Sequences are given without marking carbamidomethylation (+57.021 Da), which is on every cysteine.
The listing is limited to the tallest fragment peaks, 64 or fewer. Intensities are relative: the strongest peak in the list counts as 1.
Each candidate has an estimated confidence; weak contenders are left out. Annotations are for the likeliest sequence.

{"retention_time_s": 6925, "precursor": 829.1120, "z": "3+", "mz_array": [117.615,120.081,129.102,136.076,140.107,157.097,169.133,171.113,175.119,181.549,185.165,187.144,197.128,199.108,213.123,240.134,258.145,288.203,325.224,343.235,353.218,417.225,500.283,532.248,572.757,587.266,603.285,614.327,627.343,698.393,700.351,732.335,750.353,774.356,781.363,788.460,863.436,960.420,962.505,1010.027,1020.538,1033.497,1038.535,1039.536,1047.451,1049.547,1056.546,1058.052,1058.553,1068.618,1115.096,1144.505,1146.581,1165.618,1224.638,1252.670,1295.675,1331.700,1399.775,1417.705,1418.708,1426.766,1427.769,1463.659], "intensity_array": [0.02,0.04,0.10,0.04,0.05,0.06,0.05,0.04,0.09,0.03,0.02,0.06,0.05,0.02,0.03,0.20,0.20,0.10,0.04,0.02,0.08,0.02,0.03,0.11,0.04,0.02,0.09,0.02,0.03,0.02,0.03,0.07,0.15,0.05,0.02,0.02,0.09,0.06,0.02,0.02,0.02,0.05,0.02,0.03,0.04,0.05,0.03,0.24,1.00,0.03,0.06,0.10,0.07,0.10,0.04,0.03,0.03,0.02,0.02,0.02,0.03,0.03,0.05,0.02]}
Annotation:
175.12,y1+
532.25,y5+
603.29,y6+
750.35,y7+
863.44,y8+
962.51,y9+
1146.58,y11+
1417.71,y14+
1058.05,y19++
157.10,b2+
258.15,b3+
1068.62,b9+
1426.77,b13+
732.34,y7-H2O+
700.35,y14-H2O++
1049.55,y19-NH3++
240.13,b3-H2O+
353.22,b4-H2O+
129.10,a2+
169.13,int. PV-CO
197.13,int. PV
417.23,int. PYR
698.39,int. PYRPK[Propionyl]
120.08,F immonium
136.08,Y immonium
1418.71,y14+ isotope
1427.77,b13+ isotope
Match: GVTIPYRPK[Propionyl]PSSSPVIFAGGQDR
Posterior probability: 85%
Modified residues: propionylation on K9
Chemical formula: C112H177N31O33
Explained intensity: 46%
Bonds covered: 12 of 22
Organism: Homo sapiens
Observed mass: 2484.314 Da
Residues whose order the peaks leave open: G1-V2, P5-K9, P10-S12, G19-D22

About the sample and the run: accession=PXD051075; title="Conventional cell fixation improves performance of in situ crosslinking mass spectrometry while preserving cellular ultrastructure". Species listed for the study: Escherichia coli and Homo sapiens. Recorded for this sample: strain: A549; material: cells; treatment: no fixation; dose: 1 mM labeling reagent; time: 30 min labeling; medium: Ham's F-12K with 10% FBS. The proteins underwent trypsin digestion. Fragmentation was carried out by HCD, with Orbitrap Eclipse as the instrument.